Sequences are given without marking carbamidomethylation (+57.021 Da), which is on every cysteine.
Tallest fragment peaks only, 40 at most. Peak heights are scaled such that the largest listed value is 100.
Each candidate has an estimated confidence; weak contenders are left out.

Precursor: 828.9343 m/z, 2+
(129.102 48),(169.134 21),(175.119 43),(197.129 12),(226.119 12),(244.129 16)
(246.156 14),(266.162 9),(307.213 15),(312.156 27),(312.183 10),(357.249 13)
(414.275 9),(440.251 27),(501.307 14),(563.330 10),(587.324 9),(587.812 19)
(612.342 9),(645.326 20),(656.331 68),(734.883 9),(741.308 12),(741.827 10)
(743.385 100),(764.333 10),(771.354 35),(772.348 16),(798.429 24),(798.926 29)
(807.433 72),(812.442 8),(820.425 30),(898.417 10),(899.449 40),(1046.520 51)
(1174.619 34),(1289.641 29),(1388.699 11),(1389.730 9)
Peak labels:
  175.119 y1 +R
  246.156 y2 +A
  656.331 y5 +CHL
  771.354 y6 +D
  899.449 y7 +K
  1046.520 y8 +F
  1174.619 y9 +K
  587.812 y9++
  1289.641 y10 +D
  645.326 y10++
  1388.699 y11 +V
  743.385 y12++ +P
  820.425 parent-NH3++
  169.134 internal PV-CO
  197.129 internal PV
  244.129 internal DK
  312.156 internal PVD
  440.251 internal PVDK
Suggested sequence: [Carbamyl]-KPVDKFKDCHLAR
Conf.: 99%
PTMs: carbamylation on the N-terminus | Matched intensity: 62% | Protein match: Lactotransferrin (LTF, P02788) | Protein's organism: Homo sapiens | Measured neutral mass: 1655.854 Da

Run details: Source organism: Homo sapiens. Sample conditions: material: lung tissue; clinical group: lung squamous cell carcinoma tumor; method: label-free LC-MS/MS, Q Exactive, basic reversed-phase fractionation; fraction: bRPLC fraction 04. Digested with trypsin. The fragments were produced by HCD.